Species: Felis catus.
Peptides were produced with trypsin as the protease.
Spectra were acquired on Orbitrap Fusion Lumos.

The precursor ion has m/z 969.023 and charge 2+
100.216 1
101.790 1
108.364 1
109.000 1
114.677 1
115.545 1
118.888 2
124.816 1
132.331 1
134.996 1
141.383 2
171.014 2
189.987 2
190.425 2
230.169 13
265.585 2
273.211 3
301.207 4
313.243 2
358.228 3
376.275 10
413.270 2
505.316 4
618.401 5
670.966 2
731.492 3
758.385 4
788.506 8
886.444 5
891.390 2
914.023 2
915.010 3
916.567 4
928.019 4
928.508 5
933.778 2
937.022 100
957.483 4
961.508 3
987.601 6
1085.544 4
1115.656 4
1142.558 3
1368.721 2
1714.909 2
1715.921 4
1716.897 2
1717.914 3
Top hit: [+229.1629]-AGM[+15.9949]STEQAQGLLEK[+229.1629]
Confidence in the match: high
Other contenders: nothing close
Modified residues: a TMT 6/10/11-plex tag on the N-terminus, oxidation on M3 and a TMT 6/10/11-plex tag on K14; Theoretical neutral mass: 1936.0341 Da; Explained intensity: 74%; Cleavages seen: 9 of 13; Source protein: DSBA-like thioredoxin domain-containing protein (GSTK1, A0ABI7Y9V5); Residues: 145-158; Order not fixed by the main ion series: M3-E6, G10-L11
Explained peaks: p-64^2 = 937.022; intact tag = 230.169; y1 = 376.275; y5 = 788.506; y7 = 987.601; y3 = 618.401; b7-64 = 886.444; b9-64 = 1085.544; y6 = 916.567; y2 = 505.316; y8 = 1115.656; b1 = 301.207; b6-64 = 758.385; b8-64 = 957.483; a1 = 273.211; b2 = 358.228; b10-64 = 1142.558; b12-64 = 1368.721